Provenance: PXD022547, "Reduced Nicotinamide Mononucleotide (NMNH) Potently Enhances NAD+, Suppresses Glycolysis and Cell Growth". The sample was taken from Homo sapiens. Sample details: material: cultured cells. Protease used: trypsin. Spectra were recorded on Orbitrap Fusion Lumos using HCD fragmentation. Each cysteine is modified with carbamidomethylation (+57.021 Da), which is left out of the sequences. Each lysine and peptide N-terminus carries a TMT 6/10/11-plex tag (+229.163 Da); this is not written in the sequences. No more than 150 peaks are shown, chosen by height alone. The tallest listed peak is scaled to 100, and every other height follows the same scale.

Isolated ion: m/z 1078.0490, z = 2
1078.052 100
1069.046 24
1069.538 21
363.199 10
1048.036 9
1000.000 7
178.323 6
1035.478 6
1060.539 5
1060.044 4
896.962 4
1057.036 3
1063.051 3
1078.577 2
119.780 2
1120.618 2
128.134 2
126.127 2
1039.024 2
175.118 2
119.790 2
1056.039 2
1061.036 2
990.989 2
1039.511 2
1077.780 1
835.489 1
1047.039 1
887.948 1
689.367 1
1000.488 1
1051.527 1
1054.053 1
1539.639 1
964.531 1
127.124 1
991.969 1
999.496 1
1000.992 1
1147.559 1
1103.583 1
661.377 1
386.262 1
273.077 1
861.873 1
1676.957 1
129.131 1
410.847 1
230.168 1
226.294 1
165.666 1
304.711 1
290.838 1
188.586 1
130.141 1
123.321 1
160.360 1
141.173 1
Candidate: GVSSESSGDREKDSTR
Assignment confidence: 90%
Mods: only the fixed ones; Calculated monoisotopic mass: 2154.0918 Da; Error: -3.9 ppm; Explained intensity: 72%; Backbone bonds with an ion: 7 of 15; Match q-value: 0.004; Protein: Splicing factor 3B subunit 2 (SF3B2, Q13435); Position in protein: 341-356; Neutral mass: 2154.083 Da
Ions assigned:
reporter	126.13
reporter	127.12
reporter	128.13
reporter	129.13
reporter	130.14
y1	175.12
tag ion	230.17
y3	363.20
b2	386.26
b5	689.37
y5	835.49
b13-H2O^2+	887.95
b13^2+	896.96
y6	964.53
b15^2+	990.99
b9	1035.48
precursor-H2O^2+	1069.05
precursor-H2O^2+ isotope	1069.54
precursor^2+	1078.05
y7-NH3	1103.58
y7	1120.62